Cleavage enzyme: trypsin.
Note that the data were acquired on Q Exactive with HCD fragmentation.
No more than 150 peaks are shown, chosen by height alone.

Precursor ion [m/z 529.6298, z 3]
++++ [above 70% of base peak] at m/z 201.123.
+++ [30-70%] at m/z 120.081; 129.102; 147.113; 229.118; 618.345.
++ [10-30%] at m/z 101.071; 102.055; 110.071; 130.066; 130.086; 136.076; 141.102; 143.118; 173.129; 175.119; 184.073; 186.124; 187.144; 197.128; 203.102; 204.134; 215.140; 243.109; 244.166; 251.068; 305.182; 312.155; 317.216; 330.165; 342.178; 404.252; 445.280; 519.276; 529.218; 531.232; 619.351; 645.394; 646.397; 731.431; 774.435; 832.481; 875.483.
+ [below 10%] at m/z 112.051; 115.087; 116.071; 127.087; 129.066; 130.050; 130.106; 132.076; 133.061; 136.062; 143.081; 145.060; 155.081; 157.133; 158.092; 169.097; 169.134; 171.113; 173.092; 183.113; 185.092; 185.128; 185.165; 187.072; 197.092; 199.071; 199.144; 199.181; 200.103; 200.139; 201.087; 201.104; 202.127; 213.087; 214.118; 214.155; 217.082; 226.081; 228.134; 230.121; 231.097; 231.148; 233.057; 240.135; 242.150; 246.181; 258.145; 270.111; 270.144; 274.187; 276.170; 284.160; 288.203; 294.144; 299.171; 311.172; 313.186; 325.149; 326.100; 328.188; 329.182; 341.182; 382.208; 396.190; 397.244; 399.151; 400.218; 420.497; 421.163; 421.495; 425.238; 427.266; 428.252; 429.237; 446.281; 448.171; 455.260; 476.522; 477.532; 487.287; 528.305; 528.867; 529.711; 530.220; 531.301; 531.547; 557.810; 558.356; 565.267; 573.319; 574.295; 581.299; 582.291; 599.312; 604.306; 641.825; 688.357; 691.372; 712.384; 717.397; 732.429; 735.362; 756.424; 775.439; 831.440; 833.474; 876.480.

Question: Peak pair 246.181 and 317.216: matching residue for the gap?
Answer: Observed 71.035, residue mass 71.037, matched to alanine (A).

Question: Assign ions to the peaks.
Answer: 101.071 immonium Q, 102.055 immonium E, 129.102 y1-H2O, 130.086 y1-NH3, 147.113 y1, 186.124 a2, 197.092 b2-NH3, 214.118 b2, 246.181 y2, 317.216 y3, 325.149 b3-NH3, 342.178 b3, 427.266 y4-H2O, 428.252 y4-NH3, 429.237 y8-H2O^2, 445.280 y4, 446.281 y4+i, 455.260 b4, 557.810 y11-H2O^2, 558.356 y5, 581.299 b6-H2O, 582.291 b6-NH3, 599.312 b6, 645.394 y6, 646.397 y6+i, 756.424 y7-H2O, 774.435 y7, 775.439 y7+i, 875.483 y8, 876.480 y8+i

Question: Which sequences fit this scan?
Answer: {"VNQIGSLTESIQAVK": "high"}

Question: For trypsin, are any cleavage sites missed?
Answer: Zero missed sites.

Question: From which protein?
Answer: phosphopyruvate hydratase (D9Q98_009541, A0A9D4TFD6), residues 446 to 460.

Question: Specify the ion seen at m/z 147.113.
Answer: m/z 147.113 represents y1, namely the last residue (K), charge 1+.